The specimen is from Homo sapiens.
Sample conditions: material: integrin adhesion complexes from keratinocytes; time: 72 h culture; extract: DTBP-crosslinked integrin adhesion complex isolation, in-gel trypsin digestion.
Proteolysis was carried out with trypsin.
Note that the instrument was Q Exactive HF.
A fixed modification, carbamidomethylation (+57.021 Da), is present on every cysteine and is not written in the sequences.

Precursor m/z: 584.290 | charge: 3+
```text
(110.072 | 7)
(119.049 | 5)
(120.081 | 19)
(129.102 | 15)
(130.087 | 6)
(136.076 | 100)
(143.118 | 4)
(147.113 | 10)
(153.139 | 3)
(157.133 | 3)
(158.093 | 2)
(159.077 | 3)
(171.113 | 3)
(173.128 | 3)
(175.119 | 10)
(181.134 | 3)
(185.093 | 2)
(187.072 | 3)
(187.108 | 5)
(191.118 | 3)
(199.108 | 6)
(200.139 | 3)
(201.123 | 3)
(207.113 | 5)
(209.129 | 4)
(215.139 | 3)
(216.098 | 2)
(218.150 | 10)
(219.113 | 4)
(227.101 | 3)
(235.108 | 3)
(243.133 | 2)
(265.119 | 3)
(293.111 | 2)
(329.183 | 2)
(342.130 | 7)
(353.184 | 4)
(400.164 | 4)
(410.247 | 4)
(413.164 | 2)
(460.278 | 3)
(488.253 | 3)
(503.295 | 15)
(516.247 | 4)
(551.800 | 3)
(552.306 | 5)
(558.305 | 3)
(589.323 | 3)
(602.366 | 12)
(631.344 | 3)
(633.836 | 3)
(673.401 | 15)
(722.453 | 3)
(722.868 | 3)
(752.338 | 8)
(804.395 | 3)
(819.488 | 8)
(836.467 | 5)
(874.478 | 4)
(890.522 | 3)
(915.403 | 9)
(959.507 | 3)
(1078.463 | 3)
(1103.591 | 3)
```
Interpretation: (+42.01)-GYHPPSAYYAVSQLR [80%]
Measured neutral mass: 1749.848 Da
Annotated peaks: {"110.072": "immonium H", "136.076": "immonium Y", "143.118": "internal AV-CO", "158.093": "y1-NH3", "159.077": "internal SA", "171.113": "internal AV", "175.119": "y1", "185.093": "internal PS", "187.108": "internal VS", "216.098": "internal SQ", "235.108": "a2", "329.183": "internal SQL", "353.184": "internal PPSA", "400.164": "b3", "503.295": "y4", "516.247": "internal PPSAY", "602.366": "y5", "673.401": "y6", "752.338": "b7", "836.467": "y7", "915.403": "b8", "1078.463": "b9"}